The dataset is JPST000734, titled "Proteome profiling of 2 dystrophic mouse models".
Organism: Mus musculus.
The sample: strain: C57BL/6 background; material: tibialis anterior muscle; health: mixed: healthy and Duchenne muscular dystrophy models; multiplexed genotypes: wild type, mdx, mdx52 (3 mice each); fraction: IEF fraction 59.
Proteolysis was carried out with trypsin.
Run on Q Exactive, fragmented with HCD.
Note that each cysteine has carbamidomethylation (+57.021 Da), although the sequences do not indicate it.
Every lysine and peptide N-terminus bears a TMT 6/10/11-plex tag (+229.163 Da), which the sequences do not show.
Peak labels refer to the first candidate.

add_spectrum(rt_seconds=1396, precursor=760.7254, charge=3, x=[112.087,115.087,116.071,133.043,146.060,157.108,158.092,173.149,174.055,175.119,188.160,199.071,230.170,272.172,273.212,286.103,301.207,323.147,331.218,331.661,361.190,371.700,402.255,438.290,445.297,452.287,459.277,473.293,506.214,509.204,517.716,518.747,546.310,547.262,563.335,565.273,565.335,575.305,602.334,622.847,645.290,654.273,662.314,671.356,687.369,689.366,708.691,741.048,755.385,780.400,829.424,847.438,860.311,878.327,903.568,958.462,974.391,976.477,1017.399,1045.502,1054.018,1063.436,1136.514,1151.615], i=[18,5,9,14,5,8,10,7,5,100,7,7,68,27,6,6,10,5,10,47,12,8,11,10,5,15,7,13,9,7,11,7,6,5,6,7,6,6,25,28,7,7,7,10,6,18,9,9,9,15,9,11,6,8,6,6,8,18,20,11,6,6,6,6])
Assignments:
m/z 112.09: Imm-R-NH3
m/z 157.11: y1-H2O
m/z 158.09: y1-NH3
m/z 175.12: y1
m/z 230.17: whole tag
m/z 331.22: b1
m/z 361.19: y5^2
m/z 402.26: y3
m/z 452.29: b4^2
m/z 459.28: b2
m/z 518.75: y8^2
m/z 546.31: b3
m/z 547.26: int. EW(kyn)AR
m/z 565.34: b6^2
m/z 575.31: y4-NH3
m/z 622.85: b7^2
m/z 687.37: b8^2
m/z 780.40: b10^2
m/z 903.57: b4
Peptide: TQSKPEDEADEW(kyn)ARR
Posterior probability: 85%
Formula: C90[13C]8H156N26[15N]2O34; Calculated mass: 2279.1548 Da; Cleavages seen: 10 of 14; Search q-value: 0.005; Residues whose order the peaks leave open: P5-E6, A9-D10, E11-W12, A13-R14